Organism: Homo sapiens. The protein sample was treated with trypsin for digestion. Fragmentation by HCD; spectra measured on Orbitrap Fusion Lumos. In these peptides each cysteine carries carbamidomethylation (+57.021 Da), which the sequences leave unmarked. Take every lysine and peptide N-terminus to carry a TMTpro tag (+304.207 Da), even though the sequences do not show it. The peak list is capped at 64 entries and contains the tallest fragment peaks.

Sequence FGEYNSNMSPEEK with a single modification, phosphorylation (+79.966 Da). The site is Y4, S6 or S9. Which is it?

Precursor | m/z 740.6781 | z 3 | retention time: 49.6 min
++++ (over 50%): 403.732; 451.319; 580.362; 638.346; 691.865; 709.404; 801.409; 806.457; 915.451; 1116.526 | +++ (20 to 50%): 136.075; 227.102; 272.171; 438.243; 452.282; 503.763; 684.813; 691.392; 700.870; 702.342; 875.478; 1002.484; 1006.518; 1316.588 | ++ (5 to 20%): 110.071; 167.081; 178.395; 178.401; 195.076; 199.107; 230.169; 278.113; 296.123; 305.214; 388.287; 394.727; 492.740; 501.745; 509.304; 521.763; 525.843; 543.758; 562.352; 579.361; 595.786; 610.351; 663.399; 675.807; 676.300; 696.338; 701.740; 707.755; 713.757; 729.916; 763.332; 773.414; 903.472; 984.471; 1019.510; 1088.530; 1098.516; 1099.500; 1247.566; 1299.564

Answer: S9 (FGEYNSNMS(+79.97)PEEK). Evidence: b6 at 1002.484, b7 at 1116.526 and b8 at 1247.566. Fits S9. Does not fit S6. Modification at S9 explains b4 at 801.409, b5 at 915.451 and b7 at 1116.526; modification at Y4 does not.

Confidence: 99%
Peaks accounted for: 136.075 = Y immonium, 199.107 = internal PE-CO, 227.102 = internal PE, 278.113 = internal YN, 305.214 = tag ion, 394.727 = y4-H2O^2+, 403.732 = y4^2+, 438.243 = y5-H3PO4^2+, 451.319 = y1, 452.282 = b1, 503.763 = y6-H3PO4^2+, 509.304 = b2, 562.352 = y2-H2O, 580.362 = y2, 610.351 = a3, 638.346 = b3, 691.392 = y3-H2O, 709.404 = y3, 773.414 = a4, 801.409 = b4, 806.457 = y4, 875.478 = y5-H3PO4, 915.451 = b5, 984.471 = b6-H2O, 1002.484 = b6, 1006.518 = y6-H3PO4, 1088.530 = a7, 1098.516 = b7-H2O, 1099.500 = b7-NH3, 1116.526 = b7, 1247.566 = b8, 1316.588 = b9-H3PO4